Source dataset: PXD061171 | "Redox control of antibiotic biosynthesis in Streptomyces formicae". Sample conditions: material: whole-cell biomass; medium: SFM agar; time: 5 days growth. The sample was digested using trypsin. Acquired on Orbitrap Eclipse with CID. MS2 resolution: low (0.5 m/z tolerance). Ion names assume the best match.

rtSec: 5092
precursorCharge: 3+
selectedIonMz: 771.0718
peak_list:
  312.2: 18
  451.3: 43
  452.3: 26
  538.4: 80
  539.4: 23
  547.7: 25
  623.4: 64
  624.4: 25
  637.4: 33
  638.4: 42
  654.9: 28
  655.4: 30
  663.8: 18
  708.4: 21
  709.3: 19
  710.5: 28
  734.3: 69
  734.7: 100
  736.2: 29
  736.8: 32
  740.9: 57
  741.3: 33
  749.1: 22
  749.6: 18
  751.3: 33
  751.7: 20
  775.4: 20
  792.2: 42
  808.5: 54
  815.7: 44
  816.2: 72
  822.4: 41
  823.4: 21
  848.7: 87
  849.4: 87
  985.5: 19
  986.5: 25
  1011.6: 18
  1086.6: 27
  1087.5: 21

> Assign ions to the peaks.
y5 (623.4) | b3 (638.4) | y7 (822.4) | y6 (751.3) | b9-18(2+) (654.9) | y9 (1086.6) | y5 iso1 (624.4) | y7 iso1 (823.4) | y9 iso1 (1087.5) | y8 (985.5) | y2 (312.2) | b6 (1011.6) | b9(2+) (663.8)

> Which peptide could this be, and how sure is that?
[+304.2071]-EGFPLYTLTYAQPVDHR (confidence 99%)

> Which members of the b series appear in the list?
b3, b6 and b9.